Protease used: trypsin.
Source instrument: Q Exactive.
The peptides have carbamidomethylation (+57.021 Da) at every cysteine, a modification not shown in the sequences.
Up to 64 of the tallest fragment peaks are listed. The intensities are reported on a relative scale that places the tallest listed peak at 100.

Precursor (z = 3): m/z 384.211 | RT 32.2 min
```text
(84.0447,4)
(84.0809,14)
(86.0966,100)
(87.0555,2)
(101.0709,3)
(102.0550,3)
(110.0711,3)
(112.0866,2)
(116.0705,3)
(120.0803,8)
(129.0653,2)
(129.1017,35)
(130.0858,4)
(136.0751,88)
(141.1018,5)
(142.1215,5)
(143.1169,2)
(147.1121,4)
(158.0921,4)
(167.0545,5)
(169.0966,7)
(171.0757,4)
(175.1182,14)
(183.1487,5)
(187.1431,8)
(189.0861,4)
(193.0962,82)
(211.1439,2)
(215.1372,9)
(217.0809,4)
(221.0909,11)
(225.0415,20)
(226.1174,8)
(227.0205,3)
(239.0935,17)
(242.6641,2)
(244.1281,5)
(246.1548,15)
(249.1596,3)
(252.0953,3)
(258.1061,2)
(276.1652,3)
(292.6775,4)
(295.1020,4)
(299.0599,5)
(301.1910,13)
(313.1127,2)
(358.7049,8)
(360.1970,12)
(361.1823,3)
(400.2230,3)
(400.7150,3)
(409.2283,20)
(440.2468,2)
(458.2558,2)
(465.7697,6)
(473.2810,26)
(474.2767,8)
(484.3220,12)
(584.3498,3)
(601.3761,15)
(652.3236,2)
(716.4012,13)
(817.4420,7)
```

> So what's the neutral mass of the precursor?
1149.611 Da, from (m/z − 1.00728) × 3.

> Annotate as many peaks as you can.
175.1182 = y1, 246.1548 = y2, 360.1970 = y3, 473.2810 = y4, 601.3761 = y5, 301.1910 = y5(2+), 716.4012 = y6, 358.7049 = y6(2+), 817.4420 = y7, 409.2283 = y7(2+), 465.7697 = y8(2+), 221.0909 = b2, 158.0921 = y1-NH3, 584.3498 = y5-NH3, 292.6775 = y5-NH3(2+), 400.2230 = y7-H2O(2+), 400.7150 = y7-NH3(2+), 193.0962 = a2, 187.1431 = internal-IT-CO, 189.0861 = internal-TD-CO, 215.1372 = internal-IT, 217.0809 = internal-TD, 244.1281 = internal-DK, 458.2558 = internal-ITDK, 84.0809 = K-NH3 immonium, 86.0966 = L/I immonium, 87.0555 = N immonium, 112.0866 = R-NH3 immonium, 136.0751 = Y immonium

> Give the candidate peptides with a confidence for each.
GYITDKLNAR, 99%